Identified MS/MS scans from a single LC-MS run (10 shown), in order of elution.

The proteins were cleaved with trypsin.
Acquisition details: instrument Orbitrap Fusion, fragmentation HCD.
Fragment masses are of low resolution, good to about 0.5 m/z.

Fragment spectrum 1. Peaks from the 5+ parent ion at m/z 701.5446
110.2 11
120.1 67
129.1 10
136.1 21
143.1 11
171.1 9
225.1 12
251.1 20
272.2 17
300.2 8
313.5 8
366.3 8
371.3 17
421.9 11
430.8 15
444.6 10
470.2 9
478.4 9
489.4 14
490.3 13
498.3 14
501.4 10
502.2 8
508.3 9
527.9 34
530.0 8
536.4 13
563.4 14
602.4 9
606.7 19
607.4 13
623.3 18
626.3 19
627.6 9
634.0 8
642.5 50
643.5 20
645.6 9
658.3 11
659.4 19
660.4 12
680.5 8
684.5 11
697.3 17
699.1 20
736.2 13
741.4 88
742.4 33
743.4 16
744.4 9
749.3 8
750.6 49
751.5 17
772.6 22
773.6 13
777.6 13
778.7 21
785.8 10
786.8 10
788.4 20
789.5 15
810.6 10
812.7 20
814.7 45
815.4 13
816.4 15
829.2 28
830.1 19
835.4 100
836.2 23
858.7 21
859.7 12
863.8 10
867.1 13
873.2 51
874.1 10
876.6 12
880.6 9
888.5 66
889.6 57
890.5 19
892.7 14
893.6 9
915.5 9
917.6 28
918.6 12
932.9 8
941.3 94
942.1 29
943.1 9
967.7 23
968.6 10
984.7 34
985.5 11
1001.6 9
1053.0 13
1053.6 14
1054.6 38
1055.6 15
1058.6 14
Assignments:
| m/z | ion |
|---|---|
| 835.4 | y25^3+ |
| 941.3 | y19^2+ |
| 741.4 | b6 |
| 120.1 | F immonium |
| 888.5 | b7 |
| 873.2 | y26^3+ |
| 750.6 | y14^2+ |
| 814.7 | y16^2+ |
| 1054.6 | y9 |
| 984.7 | y20^2+ |
| 527.9 | y9^2+ |
| 742.4 | b6 M+1 |
| 917.6 | y8 |
| 967.7 | b18^2+ |
| 788.4 | y7 |
| 626.3 | b5 |
| 659.4 | y6 |
| 371.3 | b6^2+ |
| 272.2 | b2 |
| 1055.6 | y9 M+1 |
| 1058.6 | b9 |
| 498.3 | b4 |
| 489.4 | y4 |
| 892.7 | y18^2+ |
| 1053.0 | y21^2+ |
| 918.6 | y8 M+1 |
| 110.2 | H immonium |
| 501.4 | b8^2+ |
| 1001.6 | b8 |
| 602.4 | y5 |
| 530.0 | b9^2+ |
Best hit: DRPEQDFLGIEVHSPGVGACLASAHEEGLSNLR (confidence 90%)

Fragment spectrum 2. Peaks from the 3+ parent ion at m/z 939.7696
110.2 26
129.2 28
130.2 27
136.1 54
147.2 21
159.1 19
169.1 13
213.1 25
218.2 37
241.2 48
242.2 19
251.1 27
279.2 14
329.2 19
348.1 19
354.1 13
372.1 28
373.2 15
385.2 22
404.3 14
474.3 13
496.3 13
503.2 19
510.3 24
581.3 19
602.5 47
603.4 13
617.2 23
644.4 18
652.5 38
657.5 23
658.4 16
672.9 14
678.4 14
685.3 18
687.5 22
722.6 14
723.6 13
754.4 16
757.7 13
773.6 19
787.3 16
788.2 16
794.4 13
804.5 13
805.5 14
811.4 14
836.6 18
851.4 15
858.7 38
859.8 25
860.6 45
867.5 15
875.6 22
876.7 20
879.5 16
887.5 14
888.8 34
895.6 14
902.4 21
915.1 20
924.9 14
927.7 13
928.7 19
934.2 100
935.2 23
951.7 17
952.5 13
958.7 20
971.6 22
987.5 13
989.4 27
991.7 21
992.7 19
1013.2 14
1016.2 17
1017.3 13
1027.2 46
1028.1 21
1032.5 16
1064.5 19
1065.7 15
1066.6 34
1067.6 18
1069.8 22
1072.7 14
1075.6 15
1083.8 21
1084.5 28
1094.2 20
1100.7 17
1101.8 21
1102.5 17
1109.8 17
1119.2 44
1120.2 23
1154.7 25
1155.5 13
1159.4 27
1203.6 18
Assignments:
| m/z | ion |
|---|---|
| 136.1 | Y immonium |
| 241.2 | b2 |
| 602.5 | y11^2+ |
| 1027.2 | b19^2+ |
| 1119.2 | b21^2+ |
| 652.5 | y6 |
| 858.7 | y16^2+ |
| 218.2 | y2 |
| 1066.6 | y10 |
| 372.1 | b3 |
| 129.2 | y1-H2O |
| 1084.5 | b10-H2O |
| 989.4 | b9 |
| 213.1 | a2 |
| 1154.7 | b22^2+ |
| 510.3 | y4 |
| 617.2 | b5 |
| 687.5 | b13^2+ |
| 902.4 | b8 |
| 1083.8 | b20^2+ |
| 147.2 | y1 |
| 991.7 | b18^2+ |
| 958.7 | y18^2+ |
| 915.1 | y17^2+ |
| 773.6 | y14^2+ |
| 503.2 | b4 |
| 581.3 | y5 |
| 1067.6 | y10 M+1 |
| 836.6 | y8 |
| 1203.6 | y11 |
| 951.7 | y9 |
| 1016.2 | y19^2+ |
| 1072.7 | y20^2+ |
| 952.5 | y9 M+1 |
Best hit: HCMMNGLDSIGLTLQHDDAIAAYEAK (confidence 90%)

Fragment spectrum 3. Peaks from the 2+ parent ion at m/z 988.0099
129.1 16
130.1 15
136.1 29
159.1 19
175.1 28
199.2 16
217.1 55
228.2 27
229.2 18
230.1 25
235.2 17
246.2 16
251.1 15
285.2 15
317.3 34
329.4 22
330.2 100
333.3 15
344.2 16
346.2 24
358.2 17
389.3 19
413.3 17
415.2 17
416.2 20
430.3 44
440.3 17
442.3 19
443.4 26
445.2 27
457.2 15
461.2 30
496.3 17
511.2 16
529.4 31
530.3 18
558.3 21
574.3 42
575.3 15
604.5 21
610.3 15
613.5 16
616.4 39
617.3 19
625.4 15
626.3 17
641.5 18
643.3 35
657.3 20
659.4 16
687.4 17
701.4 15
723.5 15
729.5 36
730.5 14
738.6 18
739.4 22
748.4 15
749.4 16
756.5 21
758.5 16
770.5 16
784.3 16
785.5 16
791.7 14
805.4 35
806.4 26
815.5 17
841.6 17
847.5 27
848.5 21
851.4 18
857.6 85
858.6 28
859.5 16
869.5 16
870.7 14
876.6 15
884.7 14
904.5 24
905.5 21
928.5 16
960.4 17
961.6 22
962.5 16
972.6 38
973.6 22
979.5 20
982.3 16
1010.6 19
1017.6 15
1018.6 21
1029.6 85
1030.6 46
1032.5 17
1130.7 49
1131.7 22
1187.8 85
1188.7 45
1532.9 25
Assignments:
| m/z | ion |
|---|---|
| 330.2 | b3 |
| 1187.8 | y13 |
| 857.6 | y9 |
| 1029.6 | y11 |
| 217.1 | b2 |
| 1130.7 | y12 |
| 1030.6 | y11 M+1 |
| 1188.7 | y13 M+1 |
| 430.3 | y4 |
| 616.4 | y6 |
| 972.6 | y10 |
| 729.5 | y7 |
| 317.3 | y3 |
| 529.4 | y5 |
| 175.1 | y1 |
| 858.6 | y9 M+1 |
| 228.2 | y2-H2O |
| 443.4 | b4 |
| 1532.9 | y16 |
| 1131.7 | y12 M+1 |
| 973.6 | y10 M+1 |
| 558.3 | b5 |
| 617.3 | y6 M+1 |
| 415.2 | a4 |
| 687.4 | b6 |
| 413.3 | y4-NH3 |
| 770.5 | b7-H2O |
| 928.5 | b9-H2O |
| 246.2 | y2 |
| 659.4 | a6 |
| 199.2 | b2-H2O |
| 730.5 | y7 M+1 |
Best hit: ICLIDETGTGDGALSVLAAR (confidence 90%)

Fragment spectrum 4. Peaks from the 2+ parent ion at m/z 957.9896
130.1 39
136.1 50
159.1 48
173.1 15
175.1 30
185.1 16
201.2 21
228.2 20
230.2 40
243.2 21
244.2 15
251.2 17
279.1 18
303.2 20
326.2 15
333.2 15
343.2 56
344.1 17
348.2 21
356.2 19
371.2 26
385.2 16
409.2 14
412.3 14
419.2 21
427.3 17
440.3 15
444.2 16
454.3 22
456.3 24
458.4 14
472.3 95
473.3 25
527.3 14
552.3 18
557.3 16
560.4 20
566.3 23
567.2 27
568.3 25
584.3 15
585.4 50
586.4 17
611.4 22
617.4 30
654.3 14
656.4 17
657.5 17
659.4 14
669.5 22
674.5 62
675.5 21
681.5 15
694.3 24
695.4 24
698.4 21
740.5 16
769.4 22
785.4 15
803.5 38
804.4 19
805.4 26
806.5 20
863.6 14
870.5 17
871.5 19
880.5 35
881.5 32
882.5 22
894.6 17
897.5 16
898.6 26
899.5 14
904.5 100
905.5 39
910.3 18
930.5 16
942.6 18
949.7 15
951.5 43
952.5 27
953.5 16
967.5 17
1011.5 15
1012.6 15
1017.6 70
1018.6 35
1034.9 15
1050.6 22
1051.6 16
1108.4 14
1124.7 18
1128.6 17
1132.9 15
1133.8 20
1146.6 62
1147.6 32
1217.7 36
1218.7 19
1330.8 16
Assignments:
| m/z | ion |
|---|---|
| 904.5 | y9 |
| 472.3 | b4 |
| 1017.6 | y10 |
| 674.5 | y7 |
| 1146.6 | y11 |
| 343.2 | b3 |
| 585.4 | b5 |
| 230.2 | b2 |
| 905.5 | y9 M+1 |
| 803.5 | y8 |
| 1217.7 | y12 |
| 880.5 | b8-H2O |
| 1018.6 | y10 M+1 |
| 1147.6 | y11 M+1 |
| 617.4 | y6 |
| 175.1 | y1 |
| 898.6 | b8 |
| 456.3 | y4-NH3 |
| 769.4 | b7 |
| 454.3 | b4-H2O |
| 698.4 | b6 |
| 675.5 | y7 M+1 |
| 560.4 | y5 |
| 303.2 | y2 |
| 804.4 | y8 M+1 |
| 1218.7 | y12 M+1 |
| 870.5 | a8 |
| 1128.6 | y11-H2O |
| 586.4 | b5 M+1 |
| 1330.8 | y13 |
| 557.3 | a5 |
| 385.2 | y3-NH3 |
| 444.2 | a4 |
| 1011.5 | b9 |
| 681.5 | b6-NH3 |
| 326.2 | b3-NH3 |
| 899.5 | b8 M+1 |
Best hit: NDIEILAELTEGGSAVQR (confidence 99%)
Molecular formula: C80H135N23O31

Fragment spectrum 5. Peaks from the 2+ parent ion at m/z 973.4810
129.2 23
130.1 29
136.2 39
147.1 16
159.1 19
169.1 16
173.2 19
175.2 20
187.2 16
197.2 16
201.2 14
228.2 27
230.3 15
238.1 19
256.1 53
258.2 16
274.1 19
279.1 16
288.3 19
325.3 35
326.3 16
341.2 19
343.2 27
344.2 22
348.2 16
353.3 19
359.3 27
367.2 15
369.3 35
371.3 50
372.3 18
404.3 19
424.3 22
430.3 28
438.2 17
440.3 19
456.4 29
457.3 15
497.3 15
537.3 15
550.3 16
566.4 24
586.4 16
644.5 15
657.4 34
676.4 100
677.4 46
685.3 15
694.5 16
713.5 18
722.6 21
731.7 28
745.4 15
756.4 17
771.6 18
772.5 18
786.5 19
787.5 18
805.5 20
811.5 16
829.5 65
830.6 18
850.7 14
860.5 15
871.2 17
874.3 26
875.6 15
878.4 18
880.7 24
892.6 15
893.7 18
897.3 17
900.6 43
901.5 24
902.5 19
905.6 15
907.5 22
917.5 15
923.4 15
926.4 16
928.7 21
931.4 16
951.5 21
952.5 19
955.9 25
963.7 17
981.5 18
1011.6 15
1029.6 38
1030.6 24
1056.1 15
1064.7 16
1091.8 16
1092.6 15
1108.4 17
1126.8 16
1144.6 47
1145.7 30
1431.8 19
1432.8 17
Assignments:
| m/z | ion |
|---|---|
| 829.5 | y8 |
| 256.1 | b3-H2O |
| 1144.6 | y11 |
| 900.6 | y9 |
| 1029.6 | y10 |
| 369.3 | b4-H2O |
| 657.4 | y6 |
| 1145.7 | y11 M+1 |
| 430.3 | y4 |
| 359.3 | y3 |
| 901.5 | y9 M+1 |
| 1030.6 | y10 M+1 |
| 175.2 | y1 |
| 288.3 | y2 |
| 173.2 | b2 |
| 274.1 | b3 |
| 1431.8 | y14 |
| 772.5 | y7 |
| 830.6 | y8 M+1 |
| 1432.8 | y14 M+1 |
| 811.5 | y8-H2O |
| 586.4 | b6 |
| 917.5 | b9 |
| 497.3 | b5-H2O |
Best hit: ATTLQACLDEAGDNLAALR (confidence 90%)

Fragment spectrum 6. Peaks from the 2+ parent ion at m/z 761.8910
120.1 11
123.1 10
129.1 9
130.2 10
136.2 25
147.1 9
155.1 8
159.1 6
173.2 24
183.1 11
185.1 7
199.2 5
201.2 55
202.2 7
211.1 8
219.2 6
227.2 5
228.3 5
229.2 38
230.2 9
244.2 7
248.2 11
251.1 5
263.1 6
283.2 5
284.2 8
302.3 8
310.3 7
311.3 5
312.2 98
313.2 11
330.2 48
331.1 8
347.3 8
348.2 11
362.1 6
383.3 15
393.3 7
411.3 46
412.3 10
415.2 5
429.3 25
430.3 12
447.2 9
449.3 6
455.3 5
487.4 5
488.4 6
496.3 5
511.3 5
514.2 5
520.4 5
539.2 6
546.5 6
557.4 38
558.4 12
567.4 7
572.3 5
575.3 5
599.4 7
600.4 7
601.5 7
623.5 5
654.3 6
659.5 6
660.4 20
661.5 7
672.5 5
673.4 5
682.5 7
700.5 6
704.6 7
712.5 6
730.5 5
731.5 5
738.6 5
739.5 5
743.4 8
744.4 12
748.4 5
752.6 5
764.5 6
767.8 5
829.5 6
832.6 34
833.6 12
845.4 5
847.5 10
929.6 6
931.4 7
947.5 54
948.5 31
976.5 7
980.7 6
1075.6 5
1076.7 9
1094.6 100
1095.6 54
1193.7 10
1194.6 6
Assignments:
| m/z | ion |
|---|---|
| 1094.6 | y10 |
| 312.2 | b3-H2O |
| 201.2 | a2 |
| 947.5 | y9 |
| 1095.6 | y10 M+1 |
| 330.2 | b3 |
| 411.3 | b4-H2O |
| 557.4 | y5 |
| 229.2 | b2 |
| 832.6 | y8 |
| 948.5 | y9 M+1 |
| 429.3 | b4 |
| 660.4 | y6 |
| 744.4 | b7-H2O or y7-NH3 |
| 833.6 | y8 M+1 |
| 248.2 | y2 |
| 120.1 | F immonium |
| 130.2 | y1-NH3 |
| 412.3 | b4-H2O M+1 |
| 1193.7 | y11 |
| 1076.7 | y10-H2O |
| 129.1 | y1-H2O |
| 147.1 | y1 |
| 347.3 | y3 |
| 211.1 | b2-H2O |
| 743.4 | y7-H2O |
| 302.3 | a3 |
| 661.5 | y6 M+1 |
| 929.6 | y9-H2O |
| 1194.6 | y11 M+1 |
| 845.4 | b8-H2O |
| 673.4 | b6-H2O |
Best hit: DLTVFDATCPLVTK (confidence 90%)

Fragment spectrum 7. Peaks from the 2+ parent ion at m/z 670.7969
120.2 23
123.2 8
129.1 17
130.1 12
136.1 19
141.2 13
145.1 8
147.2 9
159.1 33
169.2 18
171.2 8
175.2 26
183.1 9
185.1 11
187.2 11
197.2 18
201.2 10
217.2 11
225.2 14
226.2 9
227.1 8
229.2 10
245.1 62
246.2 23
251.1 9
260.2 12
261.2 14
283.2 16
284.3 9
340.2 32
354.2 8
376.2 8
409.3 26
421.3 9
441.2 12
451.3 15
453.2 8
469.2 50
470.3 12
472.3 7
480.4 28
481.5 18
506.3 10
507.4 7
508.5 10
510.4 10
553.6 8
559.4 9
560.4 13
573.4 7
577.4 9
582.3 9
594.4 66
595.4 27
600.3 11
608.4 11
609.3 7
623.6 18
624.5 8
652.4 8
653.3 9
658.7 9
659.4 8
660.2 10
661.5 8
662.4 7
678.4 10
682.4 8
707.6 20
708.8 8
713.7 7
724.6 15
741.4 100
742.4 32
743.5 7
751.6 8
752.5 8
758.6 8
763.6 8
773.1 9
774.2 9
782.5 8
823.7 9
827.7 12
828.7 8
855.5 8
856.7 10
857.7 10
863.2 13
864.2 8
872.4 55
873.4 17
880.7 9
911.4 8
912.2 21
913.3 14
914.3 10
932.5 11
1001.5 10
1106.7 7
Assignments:
| m/z | ion |
|---|---|
| 741.4 | y6 |
| 594.4 | y5 |
| 872.4 | y7 |
| 469.2 | b4 |
| 340.2 | b3 |
| 742.4 | y6 M+1 |
| 480.4 | y4 |
| 595.4 | y5 M+1 |
| 409.3 | y3 |
| 175.2 | y1 |
| 120.2 | F immonium |
| 246.2 | y2 |
| 136.1 | Y immonium |
| 197.2 | a2 |
| 873.4 | y7 M+1 |
| 451.3 | b4-H2O |
| 225.2 | b2 |
| 470.3 | b4 M+1 |
| 441.2 | a4 |
| 600.3 | b5 |
| 932.5 | b8 |
| 229.2 | y2-NH3 |
| 1001.5 | y8 |
| 577.4 | y5-NH3 |
| 582.3 | b5-H2O |
| 855.5 | y7-NH3 |
Best hit: [-17.0265]-QIDEMFNAYAR (confidence 99%)
Molecular formula: C59H85N15O19S

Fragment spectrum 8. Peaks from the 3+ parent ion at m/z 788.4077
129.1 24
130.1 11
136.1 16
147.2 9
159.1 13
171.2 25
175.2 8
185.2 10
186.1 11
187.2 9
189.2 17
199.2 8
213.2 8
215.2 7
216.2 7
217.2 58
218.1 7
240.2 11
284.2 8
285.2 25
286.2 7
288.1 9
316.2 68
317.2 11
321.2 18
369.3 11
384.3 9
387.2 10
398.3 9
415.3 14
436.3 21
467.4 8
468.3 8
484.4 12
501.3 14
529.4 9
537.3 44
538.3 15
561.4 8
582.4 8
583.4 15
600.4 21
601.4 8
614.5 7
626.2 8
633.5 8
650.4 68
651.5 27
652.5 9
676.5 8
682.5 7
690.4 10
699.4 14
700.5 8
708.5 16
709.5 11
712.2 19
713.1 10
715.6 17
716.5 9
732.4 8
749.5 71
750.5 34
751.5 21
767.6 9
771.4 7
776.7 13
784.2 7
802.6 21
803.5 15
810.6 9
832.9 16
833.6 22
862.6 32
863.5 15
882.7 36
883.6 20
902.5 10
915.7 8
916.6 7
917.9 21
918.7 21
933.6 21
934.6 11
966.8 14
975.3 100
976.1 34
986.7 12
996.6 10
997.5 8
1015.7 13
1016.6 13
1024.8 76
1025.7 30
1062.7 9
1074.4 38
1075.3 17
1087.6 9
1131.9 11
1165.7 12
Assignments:
| m/z | ion |
|---|---|
| 975.3 | y18^2+ |
| 1024.8 | y19^2+ |
| 749.5 | y7 |
| 316.2 | b3 |
| 650.4 | y6 |
| 217.2 | b2 |
| 537.3 | y5 |
| 1074.4 | y20^2+ |
| 882.7 | y16^2+ |
| 750.5 | y7 M+1 |
| 862.6 | y8 |
| 129.1 | y1-H2O |
| 436.3 | y4 |
| 933.6 | y9 |
| 712.2 | y13^2+ |
| 321.2 | y3 |
| 189.2 | a2 |
| 583.4 | y11^2+ or b6-NH3 |
| 538.3 | y5 M+1 |
| 863.5 | y8 M+1 |
| 415.3 | b4 |
| 699.4 | b7 |
| 501.3 | a5 |
| 776.7 | y14^2+ |
| 1165.7 | y11 |
| 934.6 | y9 M+1 |
| 1131.9 | y21^2+ |
| 387.2 | a4 |
| 1062.7 | y10 |
| 529.4 | b5 |
| 147.2 | y1 |
| 199.2 | b2-H2O |
| 700.5 | b7 M+1 |
| 732.4 | y7-NH3 |
| 915.7 | y9-H2O |
| 467.4 | y9^2+ |
| 582.4 | b6-H2O |
| 216.2 | y2-H2O |
| 682.5 | b7-NH3 |
Best hit: TDVVNAVLEKECEAIVLTDSSK (confidence 90%)

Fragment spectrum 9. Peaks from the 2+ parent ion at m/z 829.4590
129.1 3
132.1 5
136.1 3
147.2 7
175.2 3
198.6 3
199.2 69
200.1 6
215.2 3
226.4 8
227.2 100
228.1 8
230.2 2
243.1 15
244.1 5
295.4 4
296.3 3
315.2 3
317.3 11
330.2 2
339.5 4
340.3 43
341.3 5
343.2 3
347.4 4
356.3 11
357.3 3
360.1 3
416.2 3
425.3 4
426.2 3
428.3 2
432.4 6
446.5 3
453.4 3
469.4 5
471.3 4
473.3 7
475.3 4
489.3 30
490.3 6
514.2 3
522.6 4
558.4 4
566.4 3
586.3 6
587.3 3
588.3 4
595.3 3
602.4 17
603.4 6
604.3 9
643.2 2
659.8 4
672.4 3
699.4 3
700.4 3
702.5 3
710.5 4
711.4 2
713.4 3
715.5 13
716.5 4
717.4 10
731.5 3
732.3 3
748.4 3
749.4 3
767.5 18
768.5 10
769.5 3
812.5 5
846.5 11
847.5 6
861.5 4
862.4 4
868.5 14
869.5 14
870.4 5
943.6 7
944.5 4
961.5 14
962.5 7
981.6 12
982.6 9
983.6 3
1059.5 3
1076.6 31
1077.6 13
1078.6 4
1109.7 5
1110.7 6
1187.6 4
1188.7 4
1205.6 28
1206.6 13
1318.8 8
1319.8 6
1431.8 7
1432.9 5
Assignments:
| m/z | ion |
|---|---|
| 227.2 | b2 |
| 199.2 | a2 |
| 340.3 | b3 |
| 1076.6 | y10 |
| 489.3 | y5 |
| 1205.6 | y11 |
| 602.4 | y6 |
| 243.1 | y2-NH3 |
| 961.5 | y9 |
| 1206.6 | y11 M+1 |
| 1077.6 | y10 M+1 |
| 715.5 | y7 |
| 846.5 | y8 |
| 317.3 | y3 |
| 1318.8 | y12 |
| 1431.8 | y13 |
| 962.5 | y9 M+1 |
| 147.2 | y1 |
| 490.3 | y5 M+1 |
| 432.4 | y4 |
| 847.5 | y8 M+1 |
| 1319.8 | y12 M+1 |
| 812.5 | b7 |
| 1432.9 | y13 M+1 |
| 471.3 | y5-H2O |
| 1187.6 | y11-H2O |
| 425.3 | a4 |
| 659.8 | y12^2+ |
| 1188.7 | y11-H2O M+1 |
| 129.1 | y1-H2O |
| 453.4 | b4 |
Best hit: ILLIEDDMLIGDGIK (confidence 99%)
Molecular formula: C74H128N16O24S

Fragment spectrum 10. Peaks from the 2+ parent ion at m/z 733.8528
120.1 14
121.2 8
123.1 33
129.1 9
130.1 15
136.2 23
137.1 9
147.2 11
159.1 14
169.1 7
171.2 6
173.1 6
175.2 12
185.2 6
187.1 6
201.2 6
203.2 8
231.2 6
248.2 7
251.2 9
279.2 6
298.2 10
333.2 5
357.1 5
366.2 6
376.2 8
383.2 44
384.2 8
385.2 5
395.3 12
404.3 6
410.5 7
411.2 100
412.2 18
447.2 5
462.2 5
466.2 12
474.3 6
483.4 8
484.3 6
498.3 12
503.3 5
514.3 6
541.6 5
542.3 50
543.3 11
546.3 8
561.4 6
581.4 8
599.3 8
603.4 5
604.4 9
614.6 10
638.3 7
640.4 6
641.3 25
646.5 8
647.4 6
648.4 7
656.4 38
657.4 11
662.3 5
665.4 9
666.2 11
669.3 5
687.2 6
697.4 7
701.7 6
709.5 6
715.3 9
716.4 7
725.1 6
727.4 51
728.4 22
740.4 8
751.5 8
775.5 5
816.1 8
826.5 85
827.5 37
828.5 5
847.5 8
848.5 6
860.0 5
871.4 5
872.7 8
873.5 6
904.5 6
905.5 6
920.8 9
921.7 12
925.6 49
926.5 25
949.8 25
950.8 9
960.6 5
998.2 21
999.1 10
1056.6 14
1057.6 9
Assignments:
| m/z | ion |
|---|---|
| 411.2 | b4 |
| 826.5 | y8 |
| 727.4 | y7 |
| 542.3 | b5 |
| 925.6 | y9 |
| 383.2 | a4 |
| 656.4 | y6 |
| 827.5 | y8 M+1 |
| 926.5 | y9 M+1 |
| 641.3 | b6 |
| 728.4 | y7 M+1 |
| 412.2 | b4 M+1 |
| 130.1 | y1-NH3 |
| 120.1 | F immonium |
| 1056.6 | y10 |
| 498.3 | y4 |
| 395.3 | y3 |
| 657.4 | y6 M+1 |
| 543.3 | b5 M+1 |
| 147.2 | y1 |
| 298.2 | b3 |
| 1057.6 | y10 M+1 |
| 129.1 | y1-H2O |
| 599.3 | y5 |
| 581.4 | y5-H2O |
| 740.4 | b7 |
| 248.2 | y2 |
| 231.2 | y2-NH3 |
| 514.3 | a5 |
| 709.5 | y7-H2O |
Best hit: [-17.0265]-QADLMVVAGTCFTK (confidence 90%)